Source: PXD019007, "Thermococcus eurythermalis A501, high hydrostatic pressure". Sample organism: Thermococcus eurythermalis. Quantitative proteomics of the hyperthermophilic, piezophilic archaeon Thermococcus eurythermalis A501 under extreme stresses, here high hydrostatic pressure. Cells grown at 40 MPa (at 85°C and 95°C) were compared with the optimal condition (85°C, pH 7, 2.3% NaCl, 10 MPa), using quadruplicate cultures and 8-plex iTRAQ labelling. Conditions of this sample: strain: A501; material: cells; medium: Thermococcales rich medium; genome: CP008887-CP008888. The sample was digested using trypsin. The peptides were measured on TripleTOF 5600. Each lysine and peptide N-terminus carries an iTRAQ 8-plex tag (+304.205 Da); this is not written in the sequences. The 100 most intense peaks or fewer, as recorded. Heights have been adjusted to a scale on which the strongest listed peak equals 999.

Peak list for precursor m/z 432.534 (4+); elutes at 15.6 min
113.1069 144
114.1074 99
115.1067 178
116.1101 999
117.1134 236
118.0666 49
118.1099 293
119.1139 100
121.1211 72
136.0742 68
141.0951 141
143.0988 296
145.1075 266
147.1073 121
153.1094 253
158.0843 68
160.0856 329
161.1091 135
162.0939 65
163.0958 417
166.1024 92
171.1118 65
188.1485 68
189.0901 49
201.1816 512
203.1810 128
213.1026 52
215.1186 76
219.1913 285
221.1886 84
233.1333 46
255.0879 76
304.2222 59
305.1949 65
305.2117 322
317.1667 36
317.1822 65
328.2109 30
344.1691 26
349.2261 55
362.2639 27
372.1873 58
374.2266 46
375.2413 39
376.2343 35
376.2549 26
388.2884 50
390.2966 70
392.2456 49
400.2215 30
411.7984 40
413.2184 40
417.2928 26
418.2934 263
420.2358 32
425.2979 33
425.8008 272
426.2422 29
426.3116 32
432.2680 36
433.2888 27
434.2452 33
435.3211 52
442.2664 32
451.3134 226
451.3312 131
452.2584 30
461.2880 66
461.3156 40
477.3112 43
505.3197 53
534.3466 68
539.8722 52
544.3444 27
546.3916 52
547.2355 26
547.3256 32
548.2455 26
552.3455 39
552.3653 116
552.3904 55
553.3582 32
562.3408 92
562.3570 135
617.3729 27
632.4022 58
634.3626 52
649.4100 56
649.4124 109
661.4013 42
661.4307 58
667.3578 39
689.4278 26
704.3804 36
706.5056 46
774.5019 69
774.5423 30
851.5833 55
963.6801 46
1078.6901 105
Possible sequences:
1. IKLDPTK | 0.99
Elemental formula: C58[13C]21H139N18[15N]3O20; Bond coverage: 6 of 6; Protein's organism: Thermococcus eurythermalis; Precursor neutral mass: 1726.107 Da
Fragment ions: 113.1069 (reporter), 114.1074 (reporter), 115.1067 (reporter), 116.1101 (reporter), 117.1134 (reporter), 118.1099 (reporter), 119.1139 (reporter), 121.1211 (reporter), 305.2117 (intact tag), 328.2109 (y6++++), 390.2966 (a1), 417.2928 (b2-NH3++), 418.2934 (b1), 425.8008 (b2++), 451.3134 (y1), 534.3466 (y2-H2O), 552.3653 (y2), 632.4022 (y3-NH3), 649.4124 (y3), 963.6801 (b3), 1078.6901 (b4)